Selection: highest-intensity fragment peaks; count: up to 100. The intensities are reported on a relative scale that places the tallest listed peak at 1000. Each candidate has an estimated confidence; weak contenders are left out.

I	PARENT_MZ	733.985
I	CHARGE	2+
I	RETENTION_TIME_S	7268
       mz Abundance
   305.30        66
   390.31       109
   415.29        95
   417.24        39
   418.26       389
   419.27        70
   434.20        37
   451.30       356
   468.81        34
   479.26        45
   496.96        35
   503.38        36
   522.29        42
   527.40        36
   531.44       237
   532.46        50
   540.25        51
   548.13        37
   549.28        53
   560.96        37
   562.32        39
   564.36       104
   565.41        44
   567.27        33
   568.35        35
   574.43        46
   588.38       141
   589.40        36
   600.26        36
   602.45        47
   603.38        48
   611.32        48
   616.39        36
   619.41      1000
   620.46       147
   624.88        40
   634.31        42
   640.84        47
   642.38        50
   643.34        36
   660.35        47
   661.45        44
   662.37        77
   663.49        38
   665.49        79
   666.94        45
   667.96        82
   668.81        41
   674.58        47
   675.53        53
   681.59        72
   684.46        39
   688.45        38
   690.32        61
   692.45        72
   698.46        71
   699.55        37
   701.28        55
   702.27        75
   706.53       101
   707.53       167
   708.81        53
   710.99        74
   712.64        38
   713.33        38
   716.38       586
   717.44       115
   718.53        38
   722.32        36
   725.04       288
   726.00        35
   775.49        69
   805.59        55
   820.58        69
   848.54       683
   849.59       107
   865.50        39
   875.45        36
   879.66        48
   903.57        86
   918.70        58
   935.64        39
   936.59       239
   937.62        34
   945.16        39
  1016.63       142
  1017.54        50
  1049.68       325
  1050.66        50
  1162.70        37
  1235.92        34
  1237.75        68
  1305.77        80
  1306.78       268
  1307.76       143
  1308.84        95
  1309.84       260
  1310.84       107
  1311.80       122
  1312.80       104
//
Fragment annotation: 451.30 (y1 +K(+304.21)), 564.36 (y2 +I), 692.45 (y3 +Q), 805.59 (y4 +L), 918.70 (y5 +L), 1049.68 (y6 +M), 418.26 (b1 +(+304.21)-L), 549.28 (b2 +M), 662.37 (b3 +L), 775.49 (b4 +L), 903.57 (b5 +Q), 1016.63 (b6 +I), 531.44 (b2-H2O), 390.31 (a1), 725.04 (precursor-H2O 2+), 419.27 (b1 isotope), 532.46 (b2-H2O isotope), 565.41 (y2 isotope), 663.49 (b3 isotope), 1017.54 (b6 isotope), 1050.66 (y6 isotope)
Suggested sequence: (+304.21)-LMLLQIK(+304.21) 98%
PTMs: a TMTpro tag on the N-terminus and a TMTpro tag on K7 | Elemental formula: C56[13C]14H125N11[15N]4O15S | Theoretical neutral mass: 1465.9551 Da | Explained intensity: 27% | Cleavages seen: 6 of 6 | Organism: Homo sapiens | Residues the ladder does not order: none

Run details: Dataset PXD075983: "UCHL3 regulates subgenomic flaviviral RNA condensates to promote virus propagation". The origin of the sample is Homo sapiens. Recorded for this sample: strain: HEK293; material: streptavidin pulldown of cell lysate; extract: biotinylated proteins (BASU proximity labelling, streptavidin enrichment); mixed conditions: ZIKV sfRNA-BoxB or control RNA motif, Zika virus or mock infection. Digest: trypsin. Tandem mass spectra were obtained on Q Exactive HF by means of CID fragmentation. Fragment tolerance: 0.5 m/z.